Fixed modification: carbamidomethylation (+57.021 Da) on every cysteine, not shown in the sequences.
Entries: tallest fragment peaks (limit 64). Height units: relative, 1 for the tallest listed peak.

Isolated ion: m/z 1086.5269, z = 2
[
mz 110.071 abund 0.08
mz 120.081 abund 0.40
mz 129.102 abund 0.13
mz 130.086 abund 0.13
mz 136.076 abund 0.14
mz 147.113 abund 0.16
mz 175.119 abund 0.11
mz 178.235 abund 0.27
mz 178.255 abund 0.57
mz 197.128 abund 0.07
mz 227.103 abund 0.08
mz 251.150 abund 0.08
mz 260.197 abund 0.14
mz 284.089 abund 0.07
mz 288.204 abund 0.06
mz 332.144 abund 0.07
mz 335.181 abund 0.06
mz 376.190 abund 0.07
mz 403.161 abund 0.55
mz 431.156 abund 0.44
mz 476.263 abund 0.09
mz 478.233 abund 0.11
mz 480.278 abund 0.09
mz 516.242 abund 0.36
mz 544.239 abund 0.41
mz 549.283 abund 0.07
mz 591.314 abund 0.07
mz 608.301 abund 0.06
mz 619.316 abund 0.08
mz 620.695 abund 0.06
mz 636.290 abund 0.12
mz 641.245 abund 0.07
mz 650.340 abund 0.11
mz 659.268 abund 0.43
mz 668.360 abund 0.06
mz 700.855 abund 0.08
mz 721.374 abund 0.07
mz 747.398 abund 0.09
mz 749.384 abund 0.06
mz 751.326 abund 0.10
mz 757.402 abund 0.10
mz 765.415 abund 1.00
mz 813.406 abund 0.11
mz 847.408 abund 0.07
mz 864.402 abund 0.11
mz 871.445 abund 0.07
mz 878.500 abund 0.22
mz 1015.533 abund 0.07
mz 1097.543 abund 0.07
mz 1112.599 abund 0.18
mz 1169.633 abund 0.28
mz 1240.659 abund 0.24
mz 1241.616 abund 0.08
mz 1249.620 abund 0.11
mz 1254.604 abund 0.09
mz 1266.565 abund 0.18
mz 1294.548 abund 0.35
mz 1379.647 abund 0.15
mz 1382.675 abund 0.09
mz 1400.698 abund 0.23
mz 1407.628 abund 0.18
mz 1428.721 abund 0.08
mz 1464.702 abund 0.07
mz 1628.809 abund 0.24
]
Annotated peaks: 147.113 y1 +K | 260.197 y2 +L | 480.278 y4 +GY | 668.360 y6 +ST | 765.415 y7 +P | 878.500 y8 +L | 1112.599 y10 +PH | 1169.633 y11 +G | 1240.659 y12 +A | 1400.698 y13 +C | 700.855 y13 2+ | 757.402 y14 2+ +L | 1628.809 y15 +D | 871.445 y16 2+ +I | 284.089 b3 +[-17.0265]-QGD | 431.156 b4 +F | 544.239 b5 +I | 659.268 b6 +D | 1294.548 b12 | 1407.628 b13 +L | 129.102 y1-H2O | 130.086 y1-NH3 | 650.340 y6-H2O | 747.398 y7-H2O | 1382.675 y13-H2O | 641.245 b6-H2O | 403.161 a4 | 516.242 a5 | 1379.647 a13 | 251.150 internal HL | 110.071 immonium H | 120.081 immonium F | 136.076 immonium Y
Peptide: [-17.0265]-QGDFIDLCAGPHLPSTGYLK
Match confidence: secure, 99%
Runners-up: nothing close
PTMs: cyclisation to pyroglutamate on the N-terminus | Formula: C98H146N24O30S | Calculated mass: 2171.0357 Da | Backbone bonds with an ion: 14 of 19 | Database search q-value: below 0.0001 | Neutral mass: 2171.039 Da | Order not fixed by the main ion series: Q1-D3, P11-H12, S15-T16, G17-Y18

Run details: Source organism: Moorella thermoacetica ATCC 39073. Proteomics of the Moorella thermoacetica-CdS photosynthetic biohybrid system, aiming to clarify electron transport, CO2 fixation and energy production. Proteolysis was carried out with trypsin. The instrument in this experiment was Orbitrap Fusion Lumos; ions were fragmented by HCD.